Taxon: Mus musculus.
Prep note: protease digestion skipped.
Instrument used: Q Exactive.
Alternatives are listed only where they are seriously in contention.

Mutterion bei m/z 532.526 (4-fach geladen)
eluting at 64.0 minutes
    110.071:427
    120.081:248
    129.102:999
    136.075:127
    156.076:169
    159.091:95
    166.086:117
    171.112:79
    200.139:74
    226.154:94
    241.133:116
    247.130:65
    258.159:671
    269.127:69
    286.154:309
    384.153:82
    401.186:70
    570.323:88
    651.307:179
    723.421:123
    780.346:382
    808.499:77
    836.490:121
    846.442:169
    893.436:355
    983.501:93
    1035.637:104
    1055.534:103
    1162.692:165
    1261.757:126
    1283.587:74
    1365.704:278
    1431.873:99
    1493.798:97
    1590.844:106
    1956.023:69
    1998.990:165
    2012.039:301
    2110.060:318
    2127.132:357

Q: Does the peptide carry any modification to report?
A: Yes: carbamidomethylation on C2.

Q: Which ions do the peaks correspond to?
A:
166.09 → y1 +F
651.31 → y5
780.35 → y6 +E
893.44 → y7 +I
1365.70 → y12
1493.80 → y13 +K
1590.84 → y14 +P
846.44 → y15 2+ +T
1998.99 → y17 +C(+57.02)F
269.13 → b4 2+
570.32 → internal-PKGSSL
120.08 → Imm-F

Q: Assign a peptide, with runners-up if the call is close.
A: KC(+57.02)FTPKGSSLKIEERAEF
Confidence in the match: very high, 99%
Alternatives: none close

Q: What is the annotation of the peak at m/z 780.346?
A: m/z 780.346 corresponds to y6, i.e. the last 6 residues (EERAEF), charge 1+.

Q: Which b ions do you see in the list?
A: b4.

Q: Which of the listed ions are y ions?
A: y1, y5, y6, y7, y12, y13, y14, y15 and y17.

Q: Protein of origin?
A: Caldesmon 1 (Cald1, E9QA15), residues 611 to 628.